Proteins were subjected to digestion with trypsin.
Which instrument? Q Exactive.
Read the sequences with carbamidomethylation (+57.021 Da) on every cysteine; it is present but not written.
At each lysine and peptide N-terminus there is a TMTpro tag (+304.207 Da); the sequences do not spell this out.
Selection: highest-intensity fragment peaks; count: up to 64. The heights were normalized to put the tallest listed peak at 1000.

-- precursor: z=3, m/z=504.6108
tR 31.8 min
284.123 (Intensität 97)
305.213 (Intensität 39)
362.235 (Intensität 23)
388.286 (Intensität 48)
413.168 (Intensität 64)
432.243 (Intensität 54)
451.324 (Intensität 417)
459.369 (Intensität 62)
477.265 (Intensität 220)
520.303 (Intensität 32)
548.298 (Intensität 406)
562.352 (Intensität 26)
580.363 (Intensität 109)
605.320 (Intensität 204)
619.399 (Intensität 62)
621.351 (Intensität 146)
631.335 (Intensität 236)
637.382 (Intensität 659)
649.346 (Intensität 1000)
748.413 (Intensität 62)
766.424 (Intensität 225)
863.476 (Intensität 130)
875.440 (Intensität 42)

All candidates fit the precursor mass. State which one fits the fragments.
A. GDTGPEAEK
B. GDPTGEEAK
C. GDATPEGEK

Selected: C, GDATPEGEK.

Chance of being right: 0.99
Assignments: 284.123: internal PEG, 305.213: intact tag, 362.235: b1, 413.168: internal PEGE, 432.243: y5++, 451.324: y1, 477.265: b2, 520.303: a3, 548.298: b3, 562.352: y2-H2O, 580.363: y2, 621.351: a4, 631.335: b4-H2O, 637.382: y3, 649.346: b4, 748.413: y4-H2O, 766.424: y4, 863.476: y5, 875.440: b6